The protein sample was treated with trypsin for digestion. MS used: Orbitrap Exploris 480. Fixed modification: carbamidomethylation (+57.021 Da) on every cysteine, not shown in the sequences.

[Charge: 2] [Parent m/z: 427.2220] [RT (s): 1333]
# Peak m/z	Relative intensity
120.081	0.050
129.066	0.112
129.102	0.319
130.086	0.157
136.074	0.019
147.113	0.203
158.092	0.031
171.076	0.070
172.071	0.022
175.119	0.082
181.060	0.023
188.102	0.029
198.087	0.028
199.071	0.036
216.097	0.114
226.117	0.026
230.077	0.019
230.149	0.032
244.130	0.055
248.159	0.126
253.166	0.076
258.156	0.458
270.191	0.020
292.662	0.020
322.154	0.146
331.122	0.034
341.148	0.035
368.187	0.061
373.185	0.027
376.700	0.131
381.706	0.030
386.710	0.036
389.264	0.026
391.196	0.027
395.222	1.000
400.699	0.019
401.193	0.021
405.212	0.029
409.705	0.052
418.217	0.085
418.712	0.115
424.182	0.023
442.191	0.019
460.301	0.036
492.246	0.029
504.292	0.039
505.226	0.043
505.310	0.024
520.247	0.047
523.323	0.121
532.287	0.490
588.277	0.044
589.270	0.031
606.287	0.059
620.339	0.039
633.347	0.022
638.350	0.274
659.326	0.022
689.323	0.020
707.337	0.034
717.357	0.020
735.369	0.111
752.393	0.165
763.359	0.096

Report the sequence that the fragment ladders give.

Charge 2+ and m/z 427.2220 put the neutral mass of the precursor at 852.429 Da.

Stepping through the y ions from the C-terminus, beginning from water plus a proton (19.018):
y1 147.113: +128.095 = K
y2 248.159: +101.046 = T
y4 523.323: +275.164 = perhaps F + K (order unknown)
y5 638.350: +115.027 = D
y6 752.393: +114.043 = N
Intact peptide (MH+) less the final y ion: 101.04 = T

Series: b; read from: N-terminus; start: a proton (1.007):
b2 216.097: +215.090 = perhaps N + T, or Q + S (order unknown)
b3 331.122: +115.025 = D
b5 606.287: +275.165 = perhaps F + K (order unknown)
b6 707.337: +101.050 = T
(MH+ - H2O) less the final b ion: 128.09 = K

Sequence with mass gaps: TND<gap 275.165>TK.

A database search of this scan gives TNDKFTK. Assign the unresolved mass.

Gap 275.165 -> KF (275.163)
Calculated mass 852.434 Da; observed 852.429 Da.

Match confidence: probable, 90%
Fragment ions: y(1) at 147.113, y(2) at 248.159, y(4) at 523.323, y(5) at 638.350, y(6) at 752.393, y(6)(2+) at 376.700, b(2) at 216.097, b(3) at 331.122, b(5) at 606.287, b(6) at 707.337, y(1)-18 at 129.102, y(1)-17 at 130.086, y(2)-18 at 230.149, y(4)-18 at 505.310, y(5)-18 at 620.339, y(6)-17 at 735.369, y(6)-17(2+) at 368.187, b(2)-18 at 198.087, b(2)-17 at 199.071, b(4)-17 at 442.191, b(5)-18 at 588.277, b(6)-18 at 689.323, a(2) at 188.102, parent-18(2+) at 418.217, parent-17(2+) at 418.712, int(ND) at 230.077, int(DK) at 244.130, int(DKF) at 391.196, int(DKFT) at 492.246, Imm-F at 120.081